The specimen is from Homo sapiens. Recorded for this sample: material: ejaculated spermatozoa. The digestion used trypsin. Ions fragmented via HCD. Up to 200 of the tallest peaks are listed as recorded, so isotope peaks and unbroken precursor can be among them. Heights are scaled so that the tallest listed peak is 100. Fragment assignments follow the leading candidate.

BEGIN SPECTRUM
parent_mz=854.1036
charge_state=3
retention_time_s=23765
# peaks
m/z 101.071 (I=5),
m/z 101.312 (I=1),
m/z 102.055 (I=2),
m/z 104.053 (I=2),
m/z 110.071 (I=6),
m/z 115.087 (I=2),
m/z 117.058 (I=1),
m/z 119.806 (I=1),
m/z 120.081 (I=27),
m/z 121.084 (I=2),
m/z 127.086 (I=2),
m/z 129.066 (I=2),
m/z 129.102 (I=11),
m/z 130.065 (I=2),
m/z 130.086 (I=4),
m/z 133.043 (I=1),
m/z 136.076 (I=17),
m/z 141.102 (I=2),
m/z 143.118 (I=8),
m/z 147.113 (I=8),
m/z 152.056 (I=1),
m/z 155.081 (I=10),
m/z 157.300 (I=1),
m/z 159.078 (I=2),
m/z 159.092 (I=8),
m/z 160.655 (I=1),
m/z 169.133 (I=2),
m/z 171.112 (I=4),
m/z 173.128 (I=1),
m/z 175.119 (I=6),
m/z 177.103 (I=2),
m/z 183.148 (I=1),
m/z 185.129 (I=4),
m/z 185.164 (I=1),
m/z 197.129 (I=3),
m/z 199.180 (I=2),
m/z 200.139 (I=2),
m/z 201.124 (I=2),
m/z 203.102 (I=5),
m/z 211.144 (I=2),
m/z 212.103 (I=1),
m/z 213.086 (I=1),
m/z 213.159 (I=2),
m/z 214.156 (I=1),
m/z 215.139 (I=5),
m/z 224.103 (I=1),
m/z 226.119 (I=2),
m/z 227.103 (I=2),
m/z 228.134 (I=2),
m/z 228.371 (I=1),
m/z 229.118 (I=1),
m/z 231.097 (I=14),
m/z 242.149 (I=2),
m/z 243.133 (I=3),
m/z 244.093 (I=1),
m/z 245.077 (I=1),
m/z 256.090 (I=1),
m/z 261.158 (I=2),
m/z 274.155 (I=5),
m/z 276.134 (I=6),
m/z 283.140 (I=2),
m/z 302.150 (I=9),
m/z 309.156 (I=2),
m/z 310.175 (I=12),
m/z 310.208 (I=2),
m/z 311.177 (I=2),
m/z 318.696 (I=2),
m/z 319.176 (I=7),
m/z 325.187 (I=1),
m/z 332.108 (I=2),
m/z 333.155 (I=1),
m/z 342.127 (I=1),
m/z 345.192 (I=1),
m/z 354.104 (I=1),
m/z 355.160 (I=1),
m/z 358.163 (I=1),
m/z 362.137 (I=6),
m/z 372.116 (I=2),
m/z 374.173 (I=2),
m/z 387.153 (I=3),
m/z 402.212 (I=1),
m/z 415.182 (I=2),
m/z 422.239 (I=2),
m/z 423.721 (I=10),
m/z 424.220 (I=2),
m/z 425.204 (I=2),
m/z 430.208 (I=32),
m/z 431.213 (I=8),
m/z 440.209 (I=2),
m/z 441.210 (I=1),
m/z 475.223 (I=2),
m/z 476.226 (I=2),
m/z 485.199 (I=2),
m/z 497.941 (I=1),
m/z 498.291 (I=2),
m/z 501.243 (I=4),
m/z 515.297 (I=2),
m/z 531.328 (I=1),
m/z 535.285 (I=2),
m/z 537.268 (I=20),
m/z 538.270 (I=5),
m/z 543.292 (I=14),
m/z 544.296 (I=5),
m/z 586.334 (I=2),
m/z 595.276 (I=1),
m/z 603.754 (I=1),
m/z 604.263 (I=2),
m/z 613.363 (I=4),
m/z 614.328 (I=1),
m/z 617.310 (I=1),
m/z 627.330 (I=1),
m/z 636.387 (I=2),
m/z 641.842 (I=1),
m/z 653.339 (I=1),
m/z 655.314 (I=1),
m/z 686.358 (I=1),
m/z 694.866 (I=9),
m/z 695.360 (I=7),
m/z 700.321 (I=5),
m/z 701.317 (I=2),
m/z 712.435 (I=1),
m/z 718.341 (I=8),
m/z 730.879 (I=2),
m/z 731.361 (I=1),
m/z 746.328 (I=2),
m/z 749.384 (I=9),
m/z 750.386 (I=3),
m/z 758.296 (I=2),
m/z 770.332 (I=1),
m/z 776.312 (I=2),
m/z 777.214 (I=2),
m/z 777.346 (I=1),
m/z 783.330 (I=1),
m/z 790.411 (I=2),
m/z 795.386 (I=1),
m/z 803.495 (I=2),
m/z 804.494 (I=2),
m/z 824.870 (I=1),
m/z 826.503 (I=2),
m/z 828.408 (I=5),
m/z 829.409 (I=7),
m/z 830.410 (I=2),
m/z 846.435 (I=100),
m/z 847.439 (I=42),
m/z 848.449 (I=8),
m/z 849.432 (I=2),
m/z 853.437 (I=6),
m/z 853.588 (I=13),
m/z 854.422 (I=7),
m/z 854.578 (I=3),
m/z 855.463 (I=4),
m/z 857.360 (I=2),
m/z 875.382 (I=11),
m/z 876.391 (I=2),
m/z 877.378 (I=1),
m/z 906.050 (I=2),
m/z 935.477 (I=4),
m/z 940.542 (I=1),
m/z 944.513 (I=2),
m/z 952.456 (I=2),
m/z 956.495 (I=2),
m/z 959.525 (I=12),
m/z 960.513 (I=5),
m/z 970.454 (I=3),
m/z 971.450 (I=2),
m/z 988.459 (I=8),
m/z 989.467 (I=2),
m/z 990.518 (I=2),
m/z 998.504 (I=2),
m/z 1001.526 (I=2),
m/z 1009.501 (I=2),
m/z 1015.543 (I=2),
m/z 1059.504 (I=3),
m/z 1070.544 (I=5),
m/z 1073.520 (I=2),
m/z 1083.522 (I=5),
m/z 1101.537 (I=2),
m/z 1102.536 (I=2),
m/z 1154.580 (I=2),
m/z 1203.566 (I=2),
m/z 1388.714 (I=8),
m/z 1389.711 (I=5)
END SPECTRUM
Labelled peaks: 147.113: y(1)+ +K, 310.175: y(2)+ +Y, 425.204: y(3)+ +D, 749.384: y(6)+ +PNL, 846.435: y(7)+ +P, 423.721: y(7)++, 959.525: y(8)+ +I, 1388.714: y(12)+, 694.866: y(12)++, 231.097: b(2)+ +TE, 362.137: b(3)+ +M, 475.223: b(4)+ +L, 604.263: b(5)+ +E, 776.312: b(7)+ +GD, 875.382: b(8)+ +V, 988.459: b(9)+ +L, 1101.537: b(10)+ +L, 129.102: y(1)-H2O+, 130.086: y(1)-NH3+, 731.361: y(6)-H2O+, 829.409: y(7)-NH3+, 1070.544: y(9)-NH3+, 535.285: y(9)-H2O++, 686.358: y(12)-NH3++, 213.086: b(2)-H2O+, 758.296: b(7)-H2O+, 857.360: b(8)-H2O+, 970.454: b(9)-H2O+, 1154.580: b(11)-H2O+, 203.102: a(2)+, 127.086: int. PG-CO, 155.081: int. PG, 183.148: int. IP-CO, 185.129: int. LA, 185.164: int. VL-CO, 200.139: int. NL-CO, 201.124: int. LD-CO, 211.144: int. IP, 212.103: int. PN, 213.159: int. VL, 214.156: int. QI-CO, 215.139: int. LE-CO, 226.119: int. APG, 228.134: int. NL, 229.118: int. LD, 242.149: int. QI, 243.133: int. LE, 276.134: int. FQ, 302.150: int. PGF, 309.156: int. PPN, 325.187: int. PNL, 333.155: int. GFQ, 374.173: int. EML, 415.182: int. LEGD, 422.239: int. IPPN, 430.208: int. PGFQ, 537.268: int. PPNLD, 543.292: int. PGFQI, 101.071: Q immonium, 102.055: E immonium, 104.053: M immonium, 120.081: F immonium, 136.076: Y immonium, 121.084: F immonium 13C, 311.177: y(2)+ 13C, 424.220: y(7)++ 13C, 431.213: int. PGFQ 13C, 538.270: int. PPNLD 13C, 544.296: int. PGFQI 13C, 750.386: y(6)+ 13C, 830.410: y(7)-NH3+ 13C, 847.439: y(7)+ 13C, 848.449: y(7)+ 13C2, 876.391: b(8)+ 13C, 971.450: b(9)-H2O+ 13C, 989.467: b(9)+ 13C, 1102.536: b(10)+ 13C, 1389.711: y(12)+ 13C
Candidate peptides:
  TEMLEGDVLLAPGFQIPPNLDYK, probability 0.99
Elemental formula: C117H182N26O36S
Calculated mass: 2559.2931 Da
Protein: Dynein axonemal heavy chain 17 (DNAH17, Q9UFH2)
Location: 4113-4135
Precursor neutral mass: 2559.289 Da
Order not fixed by the main ion series: T1-E2, G6-D7, P12-Q15, P18-L20